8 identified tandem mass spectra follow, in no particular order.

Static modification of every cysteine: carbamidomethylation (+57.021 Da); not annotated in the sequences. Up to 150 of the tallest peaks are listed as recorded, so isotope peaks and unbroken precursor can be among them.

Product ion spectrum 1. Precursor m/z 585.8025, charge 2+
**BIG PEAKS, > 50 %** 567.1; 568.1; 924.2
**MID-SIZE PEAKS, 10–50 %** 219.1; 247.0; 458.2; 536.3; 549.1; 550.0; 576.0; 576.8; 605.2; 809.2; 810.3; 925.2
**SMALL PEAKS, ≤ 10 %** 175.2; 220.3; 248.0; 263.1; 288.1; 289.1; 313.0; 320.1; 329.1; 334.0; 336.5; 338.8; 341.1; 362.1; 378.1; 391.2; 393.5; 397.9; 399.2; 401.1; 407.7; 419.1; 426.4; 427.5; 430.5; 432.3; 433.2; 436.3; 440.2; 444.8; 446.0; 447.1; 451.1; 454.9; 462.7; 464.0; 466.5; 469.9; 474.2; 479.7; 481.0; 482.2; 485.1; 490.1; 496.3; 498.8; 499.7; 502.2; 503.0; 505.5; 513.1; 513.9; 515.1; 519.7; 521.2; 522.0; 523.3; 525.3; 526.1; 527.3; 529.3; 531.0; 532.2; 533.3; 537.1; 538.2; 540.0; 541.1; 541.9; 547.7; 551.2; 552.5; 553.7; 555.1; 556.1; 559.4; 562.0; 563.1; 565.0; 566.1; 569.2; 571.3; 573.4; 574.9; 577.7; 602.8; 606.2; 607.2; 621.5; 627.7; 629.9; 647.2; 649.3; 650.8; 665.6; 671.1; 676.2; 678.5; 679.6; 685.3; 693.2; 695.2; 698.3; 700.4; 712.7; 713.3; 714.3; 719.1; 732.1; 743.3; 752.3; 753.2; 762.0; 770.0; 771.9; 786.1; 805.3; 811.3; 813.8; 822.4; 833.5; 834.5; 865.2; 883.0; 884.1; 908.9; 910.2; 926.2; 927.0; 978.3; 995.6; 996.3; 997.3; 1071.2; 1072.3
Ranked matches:
1. VFDGM[Oxidation]FGLLR [confident]
PTMs: oxidation on M5 | Precursor mass error: +0.1 ppm | Share of listed intensity explained: 40%
Identified fragments: 219.1: a2, 247.0: b2, 288.1: y2, 362.1: b3, 419.1: b4, 458.2: y4, 536.3: y9^2+, 549.1: b5-NH3, 566.1: b5, 576.8: parent-H2O^2+, 605.2: y5, 606.2: y5 isotope, 695.2: b6-H2O, 713.3: b6, 752.3: y6, 753.2: y6 isotope, 809.2: y7, 810.3: y7 isotope, 924.2: y8, 925.2: y8 isotope, 996.3: b9, 997.3: b9 isotope

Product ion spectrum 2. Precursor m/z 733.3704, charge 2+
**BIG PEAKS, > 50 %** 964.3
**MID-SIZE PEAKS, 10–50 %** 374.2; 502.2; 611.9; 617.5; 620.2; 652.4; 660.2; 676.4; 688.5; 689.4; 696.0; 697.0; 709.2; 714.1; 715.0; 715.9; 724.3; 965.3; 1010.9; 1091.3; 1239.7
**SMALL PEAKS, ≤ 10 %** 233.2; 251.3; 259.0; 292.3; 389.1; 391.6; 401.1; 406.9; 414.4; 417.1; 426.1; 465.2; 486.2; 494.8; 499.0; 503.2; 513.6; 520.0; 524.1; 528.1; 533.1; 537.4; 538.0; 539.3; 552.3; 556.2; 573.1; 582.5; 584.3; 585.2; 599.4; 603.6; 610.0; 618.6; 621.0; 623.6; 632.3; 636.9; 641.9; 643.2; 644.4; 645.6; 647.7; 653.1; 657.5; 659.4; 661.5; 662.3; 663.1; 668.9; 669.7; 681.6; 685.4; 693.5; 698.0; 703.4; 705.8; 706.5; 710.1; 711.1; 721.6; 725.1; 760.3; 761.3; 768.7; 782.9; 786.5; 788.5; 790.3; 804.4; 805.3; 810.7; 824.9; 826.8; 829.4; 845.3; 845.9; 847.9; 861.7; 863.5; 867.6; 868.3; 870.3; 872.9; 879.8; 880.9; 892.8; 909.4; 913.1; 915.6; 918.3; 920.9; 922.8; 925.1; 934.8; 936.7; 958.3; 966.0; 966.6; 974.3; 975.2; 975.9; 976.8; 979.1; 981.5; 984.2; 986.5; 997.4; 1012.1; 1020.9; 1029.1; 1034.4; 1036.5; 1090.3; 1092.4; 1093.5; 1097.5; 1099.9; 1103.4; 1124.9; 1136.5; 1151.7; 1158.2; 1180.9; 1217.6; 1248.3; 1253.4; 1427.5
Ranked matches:
1. LIFQPGEEGYGGAK [confident]
PTMs: none | Precursor mass error: +0.9 ppm | Share of listed intensity explained: 25% | Protein match: Peptidase M20 dimerisation domain-containing protein (KP509_33G040500, A0A8T2QPA9) | Organism: Ceratopteris richardii
Identified fragments: 374.2: b3, 502.2: b4, 503.2: b4 isotope, 552.3: y6, 599.4: b5, 620.2: y12^2+, 724.3: parent-H2O^2+, 964.3: y10, 965.3: y10 isotope, 1239.7: y12

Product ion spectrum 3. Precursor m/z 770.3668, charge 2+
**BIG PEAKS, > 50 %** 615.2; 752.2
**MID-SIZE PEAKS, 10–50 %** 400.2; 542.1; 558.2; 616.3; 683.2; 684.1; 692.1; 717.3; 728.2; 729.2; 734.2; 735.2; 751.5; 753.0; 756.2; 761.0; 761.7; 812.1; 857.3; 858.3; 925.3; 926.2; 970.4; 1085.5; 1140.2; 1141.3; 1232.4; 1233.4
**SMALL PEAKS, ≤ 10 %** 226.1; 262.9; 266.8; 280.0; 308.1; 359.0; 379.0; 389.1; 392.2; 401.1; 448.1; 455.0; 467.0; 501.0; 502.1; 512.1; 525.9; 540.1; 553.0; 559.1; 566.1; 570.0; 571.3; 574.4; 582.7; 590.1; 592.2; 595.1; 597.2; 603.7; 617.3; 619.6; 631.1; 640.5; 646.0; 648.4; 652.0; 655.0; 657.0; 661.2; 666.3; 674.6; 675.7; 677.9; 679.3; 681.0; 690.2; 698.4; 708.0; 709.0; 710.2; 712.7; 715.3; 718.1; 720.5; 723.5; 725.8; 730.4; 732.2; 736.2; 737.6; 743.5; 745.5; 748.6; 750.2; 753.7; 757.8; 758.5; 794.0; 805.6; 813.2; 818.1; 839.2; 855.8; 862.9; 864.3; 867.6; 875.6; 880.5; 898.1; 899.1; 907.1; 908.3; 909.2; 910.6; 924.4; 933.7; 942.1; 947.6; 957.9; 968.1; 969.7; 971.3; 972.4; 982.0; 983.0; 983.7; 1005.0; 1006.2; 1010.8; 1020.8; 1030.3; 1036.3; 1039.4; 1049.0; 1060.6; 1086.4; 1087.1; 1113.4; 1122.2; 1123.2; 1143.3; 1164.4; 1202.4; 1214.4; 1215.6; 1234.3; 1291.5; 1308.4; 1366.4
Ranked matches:
1. CFFDIEIGGTPAGR [confident]
PTMs: only the fixed ones | Precursor mass error: +0.2 ppm | Share of listed intensity explained: 38% | Protein match: Peptidyl-prolyl cis-trans isomerase (KP509_32G051100, A0A8T2QUS7) | Organism: Ceratopteris richardii
Identified fragments: 280.0: a2, 400.2: y4, 401.1: y4 isotope, 455.0: b3, 542.1: a4, 558.2: y6, 559.1: y6 isotope, 570.0: b4, 597.2: y7-H2O, 615.2: y7, 616.3: y7 isotope, 683.2: b5, 728.2: y8, 729.2: y8 isotope, 761.0: parent-H2O^2+, 812.1: b6, 813.2: b6 isotope, 857.3: y9, 925.3: b7, 926.2: b7 isotope, 970.4: y10, 971.3: y10 isotope, 1039.4: b9, 1085.5: y11, 1086.4: y11 isotope, 1140.2: b10, 1214.4: y12-H2O, 1232.4: y12, 1308.4: b12

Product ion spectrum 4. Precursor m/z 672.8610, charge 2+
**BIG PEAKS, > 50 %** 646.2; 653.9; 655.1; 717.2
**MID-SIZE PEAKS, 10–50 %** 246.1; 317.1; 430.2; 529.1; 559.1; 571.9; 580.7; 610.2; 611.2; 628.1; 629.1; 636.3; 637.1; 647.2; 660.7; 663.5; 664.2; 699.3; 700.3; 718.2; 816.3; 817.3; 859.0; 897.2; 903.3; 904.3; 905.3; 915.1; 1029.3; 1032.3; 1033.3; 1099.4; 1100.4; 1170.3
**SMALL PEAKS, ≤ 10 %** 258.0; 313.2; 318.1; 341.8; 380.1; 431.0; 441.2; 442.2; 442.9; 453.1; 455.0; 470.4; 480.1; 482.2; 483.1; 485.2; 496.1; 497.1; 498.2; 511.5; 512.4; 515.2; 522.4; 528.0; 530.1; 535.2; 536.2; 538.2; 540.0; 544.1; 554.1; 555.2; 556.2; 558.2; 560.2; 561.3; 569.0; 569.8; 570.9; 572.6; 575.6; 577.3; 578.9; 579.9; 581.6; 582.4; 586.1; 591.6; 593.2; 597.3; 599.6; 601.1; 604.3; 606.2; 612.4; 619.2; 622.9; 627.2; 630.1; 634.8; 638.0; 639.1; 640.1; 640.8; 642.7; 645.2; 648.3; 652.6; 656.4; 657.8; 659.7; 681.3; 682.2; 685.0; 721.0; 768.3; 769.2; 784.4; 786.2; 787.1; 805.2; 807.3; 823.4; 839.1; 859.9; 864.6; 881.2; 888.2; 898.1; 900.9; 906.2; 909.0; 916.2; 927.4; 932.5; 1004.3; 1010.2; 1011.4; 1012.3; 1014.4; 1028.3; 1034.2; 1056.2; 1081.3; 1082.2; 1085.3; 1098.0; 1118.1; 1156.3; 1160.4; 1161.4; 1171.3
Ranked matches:
1. ALQESVASELAAR [confident]
PTMs: none | Precursor mass error: +2.2 ppm | Share of listed intensity explained: 50% | Protein match: F-ATPase gamma subunit (KP509_22G059100, A0A8T2S5K9) | Organism: Ceratopteris richardii
Identified fragments: 246.1: y2, 317.1: y3, 430.2: y4, 431.0: y4 isotope, 442.2: b4, 529.1: b5, 559.1: y5, 580.7: y11^2+, 610.2: b6-H2O, 611.2: b6-H2O isotope, 628.1: b6, 637.1: y12^2+, 646.2: y6, 647.2: y6 isotope, 663.5: parent-H2O^2+, 682.2: b7-NH3, 699.3: b7, 700.3: b7 isotope, 717.2: y7, 718.2: y7 isotope, 768.3: b8-H2O, 769.2: b8-NH3, 786.2: b8, 816.3: y8, 817.3: y8 isotope, 897.2: b9-H2O, 903.3: y9, 904.3: y9 isotope, 915.1: b9, 916.2: b9 isotope, 1014.4: y10-H2O, 1028.3: b10, 1032.3: y10, 1033.3: y10 isotope, 1099.4: b11, 1100.4: b11 isotope, 1160.4: y11, 1170.3: b12, 1171.3: b12 isotope

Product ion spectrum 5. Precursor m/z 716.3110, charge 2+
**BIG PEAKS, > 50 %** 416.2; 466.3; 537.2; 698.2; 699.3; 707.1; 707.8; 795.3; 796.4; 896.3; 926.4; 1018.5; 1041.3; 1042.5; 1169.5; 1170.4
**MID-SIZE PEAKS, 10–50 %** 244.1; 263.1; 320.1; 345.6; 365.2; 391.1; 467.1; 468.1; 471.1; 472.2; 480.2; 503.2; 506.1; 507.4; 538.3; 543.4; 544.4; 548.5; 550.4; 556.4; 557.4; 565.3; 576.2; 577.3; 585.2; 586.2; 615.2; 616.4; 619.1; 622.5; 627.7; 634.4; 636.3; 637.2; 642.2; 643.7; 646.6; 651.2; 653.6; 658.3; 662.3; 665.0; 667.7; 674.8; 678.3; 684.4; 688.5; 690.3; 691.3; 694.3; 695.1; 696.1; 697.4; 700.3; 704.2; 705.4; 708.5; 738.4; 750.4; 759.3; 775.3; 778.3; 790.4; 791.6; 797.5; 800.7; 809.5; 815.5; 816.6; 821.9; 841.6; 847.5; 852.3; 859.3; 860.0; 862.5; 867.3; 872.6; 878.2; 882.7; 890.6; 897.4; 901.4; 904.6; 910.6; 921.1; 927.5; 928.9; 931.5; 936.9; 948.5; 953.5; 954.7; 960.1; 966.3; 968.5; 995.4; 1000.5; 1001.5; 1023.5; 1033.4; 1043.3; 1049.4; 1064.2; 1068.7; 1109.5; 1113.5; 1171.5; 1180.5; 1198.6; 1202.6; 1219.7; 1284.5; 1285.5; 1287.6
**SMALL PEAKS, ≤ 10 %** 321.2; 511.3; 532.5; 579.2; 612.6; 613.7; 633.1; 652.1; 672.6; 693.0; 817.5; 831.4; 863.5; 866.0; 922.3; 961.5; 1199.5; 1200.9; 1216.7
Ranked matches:
1. FDGADMTEVTMSK [confident]
PTMs: none | Precursor mass error: +1.2 ppm | Share of listed intensity explained: 23% | Protein match: Thylakoid lumenal 17.4 kDa protein, chloroplastic (KP509_38G025800, A0A8T2Q334) | Organism: Ceratopteris richardii
Identified fragments: 263.1: b2, 320.1: b3, 365.2: y3, 391.1: b4, 466.3: y4, 506.1: b5, 565.3: y5, 637.2: b6, 694.3: y6, 695.1: y6 isotope, 707.1: parent-H2O^2+, 795.3: y7, 867.3: b8, 926.4: y8, 927.5: y8 isotope, 966.3: b9, 1041.3: y9, 1049.4: b10-H2O, 1169.5: y11, 1284.5: y12

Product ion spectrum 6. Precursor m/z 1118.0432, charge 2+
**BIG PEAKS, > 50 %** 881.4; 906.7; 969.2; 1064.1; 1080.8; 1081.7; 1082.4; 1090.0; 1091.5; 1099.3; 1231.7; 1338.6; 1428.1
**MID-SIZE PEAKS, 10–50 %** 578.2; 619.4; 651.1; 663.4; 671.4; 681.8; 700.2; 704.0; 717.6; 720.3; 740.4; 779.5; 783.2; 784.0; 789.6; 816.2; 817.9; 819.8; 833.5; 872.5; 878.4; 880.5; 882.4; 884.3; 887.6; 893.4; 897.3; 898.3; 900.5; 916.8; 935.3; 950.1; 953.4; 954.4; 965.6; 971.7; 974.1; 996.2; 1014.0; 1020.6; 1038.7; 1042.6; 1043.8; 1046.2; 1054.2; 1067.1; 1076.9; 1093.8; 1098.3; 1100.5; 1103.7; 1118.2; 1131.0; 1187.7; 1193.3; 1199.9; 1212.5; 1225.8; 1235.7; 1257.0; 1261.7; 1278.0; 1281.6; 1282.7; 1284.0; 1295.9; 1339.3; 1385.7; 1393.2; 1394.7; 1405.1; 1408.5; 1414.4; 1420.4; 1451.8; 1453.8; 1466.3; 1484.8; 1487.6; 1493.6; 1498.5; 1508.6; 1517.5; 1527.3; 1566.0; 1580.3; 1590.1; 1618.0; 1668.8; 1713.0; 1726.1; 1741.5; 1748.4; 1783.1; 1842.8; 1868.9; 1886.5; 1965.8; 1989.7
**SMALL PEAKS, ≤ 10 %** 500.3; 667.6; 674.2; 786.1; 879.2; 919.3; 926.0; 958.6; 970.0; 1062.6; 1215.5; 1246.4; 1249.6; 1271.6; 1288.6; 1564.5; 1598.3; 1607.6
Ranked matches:
1. YFNVM[Oxidation]ILGPSQSPYDGGVFK [probable]
PTMs: oxidation on M5 | Precursor mass error: +0.0 ppm | Share of listed intensity explained: 12% | Protein match: UBC core domain-containing protein (KP509_24G060600, A0A8T2RVA0) | Organism: Ceratopteris richardii
Identified fragments: 671.4: b5, 880.5: b7-NH3, 897.3: b7, 954.4: b8, 969.2: y9, 970.0: y9 isotope, 1249.6: b11-NH3, 1281.6: y12, 1282.7: y12 isotope, 1338.6: y13, 1451.8: y14, 1842.8: b17

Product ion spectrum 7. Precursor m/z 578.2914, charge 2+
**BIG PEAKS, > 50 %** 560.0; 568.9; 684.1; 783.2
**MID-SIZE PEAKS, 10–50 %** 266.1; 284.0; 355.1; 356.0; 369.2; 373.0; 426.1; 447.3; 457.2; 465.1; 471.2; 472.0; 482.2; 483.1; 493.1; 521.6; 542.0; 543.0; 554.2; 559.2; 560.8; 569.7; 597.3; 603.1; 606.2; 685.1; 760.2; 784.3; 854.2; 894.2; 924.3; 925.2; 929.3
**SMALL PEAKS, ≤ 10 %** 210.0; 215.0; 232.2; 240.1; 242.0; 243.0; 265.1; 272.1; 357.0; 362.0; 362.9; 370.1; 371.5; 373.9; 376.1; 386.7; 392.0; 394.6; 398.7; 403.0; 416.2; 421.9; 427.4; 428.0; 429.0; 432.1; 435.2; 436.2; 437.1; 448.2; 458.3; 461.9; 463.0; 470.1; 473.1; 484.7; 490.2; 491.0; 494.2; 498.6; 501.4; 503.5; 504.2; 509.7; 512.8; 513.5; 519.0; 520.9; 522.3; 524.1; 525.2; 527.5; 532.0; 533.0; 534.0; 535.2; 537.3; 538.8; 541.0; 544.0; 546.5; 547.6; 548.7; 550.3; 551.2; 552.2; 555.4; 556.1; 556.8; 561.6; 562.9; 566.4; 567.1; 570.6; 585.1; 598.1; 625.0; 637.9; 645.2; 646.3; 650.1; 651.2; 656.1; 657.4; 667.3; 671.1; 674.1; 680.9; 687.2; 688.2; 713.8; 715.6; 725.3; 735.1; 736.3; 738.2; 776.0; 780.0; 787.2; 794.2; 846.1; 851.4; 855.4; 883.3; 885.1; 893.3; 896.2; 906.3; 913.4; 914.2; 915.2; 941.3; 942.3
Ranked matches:
1. [Acetyl]-ATSAVSDLHGR [confident]
PTMs: acetylation on the N-terminus | Precursor mass error: +0.2 ppm | Share of listed intensity explained: 40% | Protein match: Uncharacterized protein (KP509_13G070400, A0A8T2TJW9) | Organism: Ceratopteris richardii
Identified fragments: 284.0: b3-H2O, 355.1: b4-H2O, 356.0: b4-H2O isotope, 369.2: y3, 370.1: y3 isotope, 373.0: b4, 373.9: b4 isotope, 465.1: y4-NH3, 471.2: y9^2+, 482.2: y4, 521.6: y10^2+, 559.2: b6, 568.9: parent-H2O^2+, 597.3: y5, 598.1: y5 isotope, 674.1: b7, 684.1: y6, 685.1: y6 isotope, 783.2: y7, 784.3: y7 isotope, 787.2: b8, 854.2: y8, 924.3: b9, 925.2: b9 isotope, 941.3: y9, 942.3: y9 isotope

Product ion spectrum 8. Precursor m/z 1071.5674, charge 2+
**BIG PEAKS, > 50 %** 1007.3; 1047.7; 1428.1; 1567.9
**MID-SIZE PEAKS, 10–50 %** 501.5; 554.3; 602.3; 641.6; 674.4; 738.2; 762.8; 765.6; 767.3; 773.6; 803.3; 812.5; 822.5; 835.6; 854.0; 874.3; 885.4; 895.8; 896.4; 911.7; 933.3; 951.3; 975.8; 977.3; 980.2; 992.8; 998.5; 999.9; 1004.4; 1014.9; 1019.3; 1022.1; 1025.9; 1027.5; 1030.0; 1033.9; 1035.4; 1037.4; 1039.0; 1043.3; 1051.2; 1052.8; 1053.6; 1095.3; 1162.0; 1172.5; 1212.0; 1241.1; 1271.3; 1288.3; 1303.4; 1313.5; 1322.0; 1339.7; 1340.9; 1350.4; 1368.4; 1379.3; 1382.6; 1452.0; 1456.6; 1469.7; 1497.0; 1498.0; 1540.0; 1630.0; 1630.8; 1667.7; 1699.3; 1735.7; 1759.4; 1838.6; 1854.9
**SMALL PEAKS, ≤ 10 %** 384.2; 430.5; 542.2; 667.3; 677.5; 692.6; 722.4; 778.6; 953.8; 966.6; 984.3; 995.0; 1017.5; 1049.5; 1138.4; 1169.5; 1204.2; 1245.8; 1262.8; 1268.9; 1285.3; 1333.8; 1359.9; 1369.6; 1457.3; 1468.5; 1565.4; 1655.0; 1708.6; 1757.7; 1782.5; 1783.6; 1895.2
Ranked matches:
1. VLTDLIQDLQEAEVSAEIR [probable]
PTMs: none | Precursor mass error: -0.6 ppm | Share of listed intensity explained: 13% | Protein match: phosphoglucomutase (alpha-D-glucose-1,6-bisphosphate-dependent) (KP509_39G013100, A0A8T2PY76) | Organism: Ceratopteris richardii
Identified fragments: 542.2: b5, 674.4: y6, 765.6: b7-H2O, 803.3: y7, 874.3: y8, 1022.1: y18^2+, 1268.9: b11, 1339.7: b12, 1359.9: y12, 1468.5: b13, 1567.9: b14, 1655.0: b15, 1854.9: b17

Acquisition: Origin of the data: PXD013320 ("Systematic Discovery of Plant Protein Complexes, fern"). The sample originates from Ceratopteris richardii. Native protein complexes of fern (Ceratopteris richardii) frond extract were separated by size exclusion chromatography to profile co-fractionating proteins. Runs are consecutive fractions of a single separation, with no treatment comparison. enzyme=trypsin. The instrument in this experiment was Orbitrap Fusion. Fragments were measured at unit resolution, so match them within 0.5 m/z.